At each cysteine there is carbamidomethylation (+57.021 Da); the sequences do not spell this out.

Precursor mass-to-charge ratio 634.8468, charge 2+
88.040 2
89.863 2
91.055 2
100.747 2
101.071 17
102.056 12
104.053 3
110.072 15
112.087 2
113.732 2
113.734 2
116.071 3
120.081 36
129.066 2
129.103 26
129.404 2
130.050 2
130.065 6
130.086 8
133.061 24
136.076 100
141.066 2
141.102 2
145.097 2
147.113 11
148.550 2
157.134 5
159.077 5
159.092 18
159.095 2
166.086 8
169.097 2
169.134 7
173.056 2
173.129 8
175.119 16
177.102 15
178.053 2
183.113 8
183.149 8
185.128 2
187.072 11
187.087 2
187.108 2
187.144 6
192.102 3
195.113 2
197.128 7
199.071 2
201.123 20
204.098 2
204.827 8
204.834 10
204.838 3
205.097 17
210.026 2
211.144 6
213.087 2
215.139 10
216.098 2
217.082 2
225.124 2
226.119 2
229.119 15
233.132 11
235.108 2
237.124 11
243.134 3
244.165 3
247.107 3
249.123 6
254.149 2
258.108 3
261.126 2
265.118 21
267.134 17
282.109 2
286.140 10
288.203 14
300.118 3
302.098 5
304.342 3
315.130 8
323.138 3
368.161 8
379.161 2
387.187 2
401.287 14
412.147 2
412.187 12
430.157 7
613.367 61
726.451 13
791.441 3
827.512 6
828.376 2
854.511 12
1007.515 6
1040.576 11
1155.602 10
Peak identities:
- y1, 175.119
- y2, 288.203
- y3, 401.287
- y5, 613.367
- y6, 726.451
- y7, 854.511
- y9, 1040.576
- y10, 1155.602
- b2, 229.119
- b3, 286.140
- a2, 201.123
- internal DGE, 302.098
- internal GEQ, 315.130
- internal DGEQ, 430.157
- D immonium, 88.040
- Q immonium, 101.071
- E immonium, 102.056
- R-NH3 immonium, 112.087
First choice: IDGEQIPDLLR 99%
Elemental formula: C55H93N15O19
Calculated mass: 1267.6772 Da
Error: +1.4 ppm
Intensity explained: 30%
Bonds covered: 9 of 10
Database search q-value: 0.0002

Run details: Digested with trypsin. Acquired on Q Exactive.